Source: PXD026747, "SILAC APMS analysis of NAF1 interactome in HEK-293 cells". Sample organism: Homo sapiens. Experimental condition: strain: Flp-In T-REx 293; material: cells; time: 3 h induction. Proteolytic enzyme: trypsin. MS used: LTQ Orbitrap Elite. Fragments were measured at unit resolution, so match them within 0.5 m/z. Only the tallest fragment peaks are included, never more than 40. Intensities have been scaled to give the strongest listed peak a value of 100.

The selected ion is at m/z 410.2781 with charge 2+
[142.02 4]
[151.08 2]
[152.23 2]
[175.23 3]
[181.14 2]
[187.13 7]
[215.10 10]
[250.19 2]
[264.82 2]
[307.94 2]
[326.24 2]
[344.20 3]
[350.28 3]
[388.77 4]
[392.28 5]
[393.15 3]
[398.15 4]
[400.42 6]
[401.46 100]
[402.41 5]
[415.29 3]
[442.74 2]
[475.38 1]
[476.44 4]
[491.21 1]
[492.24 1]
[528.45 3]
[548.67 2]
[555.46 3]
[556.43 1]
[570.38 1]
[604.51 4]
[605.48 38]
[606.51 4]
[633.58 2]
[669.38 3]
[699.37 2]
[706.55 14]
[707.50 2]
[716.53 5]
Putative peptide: LTELLVK(+4) (prob. 0.98)
Modifications: a SILAC label on K7; Elemental formula: C38H66[2H]4N8O11; Theoretical neutral mass: 818.5415 Da; Precursor error: +0.2 ppm; Share of listed intensity explained: 71%; Bond coverage: 5 of 6; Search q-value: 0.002; Neutral mass: 818.542 Da
Matched peaks: y2 at 250.19; y4 at 476.44; y5 at 605.48; y6 at 706.55; b2 at 215.10; b3 at 344.20; b5 at 570.38; b6 at 669.38; a2 at 187.13; p-H2O++ at 401.46; y5 isotope at 606.51; y6 isotope at 707.50